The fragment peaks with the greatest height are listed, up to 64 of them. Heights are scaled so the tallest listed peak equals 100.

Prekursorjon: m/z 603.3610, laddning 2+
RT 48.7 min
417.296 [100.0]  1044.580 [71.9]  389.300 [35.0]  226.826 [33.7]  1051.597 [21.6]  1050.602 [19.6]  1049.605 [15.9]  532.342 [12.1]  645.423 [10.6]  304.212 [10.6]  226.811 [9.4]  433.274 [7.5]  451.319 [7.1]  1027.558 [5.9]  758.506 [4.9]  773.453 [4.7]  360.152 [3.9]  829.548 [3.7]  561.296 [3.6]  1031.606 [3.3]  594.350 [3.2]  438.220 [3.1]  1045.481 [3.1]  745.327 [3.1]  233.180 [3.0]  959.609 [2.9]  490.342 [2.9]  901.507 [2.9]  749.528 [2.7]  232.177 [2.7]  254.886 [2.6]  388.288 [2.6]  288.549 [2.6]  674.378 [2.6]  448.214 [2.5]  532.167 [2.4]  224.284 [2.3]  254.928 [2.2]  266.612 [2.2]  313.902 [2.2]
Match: [+304.2071]-QVILASDR, 90%
PTMs: a TMTpro tag on the N-terminus | Elemental formula: C46[13C]7H93N13[15N]2O16 | Calculated monoisotopic mass: 1204.7100 Da | Precursor error: -2.1 ppm | Intensity explained: 14% | Bonds covered: 6 of 7 | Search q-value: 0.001 | Protein's organism: Bdellovibrio bacteriovorus | Observed mass: 1204.707 Da | Residues whose order the peaks leave open: S6-D7
Annotation:
417.296 [100.0](unassigned)  1044.580 [71.9](unassigned)  389.300 [35.0](unassigned)  226.826 [33.7](unassigned)  1051.597 [21.6](unassigned)  1050.602 [19.6](unassigned)  1049.605 [15.9](unassigned)  532.342 [12.1](b2)  645.423 [10.6](b3)  304.212 [10.6](unassigned)  226.811 [9.4](unassigned)  433.274 [7.5](b1)  451.319 [7.1](unassigned)  1027.558 [5.9](unassigned)  758.506 [4.9](b4)  773.453 [4.7](y7)  360.152 [3.9](y3-NH3)  829.548 [3.7](b5)  561.296 [3.6](y5)  1031.606 [3.3](b7)  594.350 [3.2](p-H2O 2+)  438.220 [3.1](unassigned)  1045.481 [3.1](unassigned)  745.327 [3.1](unassigned)  233.180 [3.0](unassigned)  959.609 [2.9](unassigned)  490.342 [2.9](unassigned)  901.507 [2.9](unassigned)  749.528 [2.7](unassigned)  232.177 [2.7](unassigned)  254.886 [2.6](unassigned)  388.288 [2.6](unassigned)  288.549 [2.6](unassigned)  674.378 [2.6](y6)  448.214 [2.5](y4)  532.167 [2.4](unassigned)  224.284 [2.3](unassigned)  254.928 [2.2](unassigned)  266.612 [2.2](unassigned)  313.902 [2.2](unassigned)

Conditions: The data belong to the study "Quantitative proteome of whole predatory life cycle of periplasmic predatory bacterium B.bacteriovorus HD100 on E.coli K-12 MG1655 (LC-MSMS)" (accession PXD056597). Species: Bdellovibrio bacteriovorus HD100. Sample conditions: strain: HD100 and K-12 MG1655; material: cell pellet; genotype: wild type; medium: Ca/HEPES buffer. The digesting enzyme was trypsin. What were the spectra measured on? Orbitrap Fusion Lumos.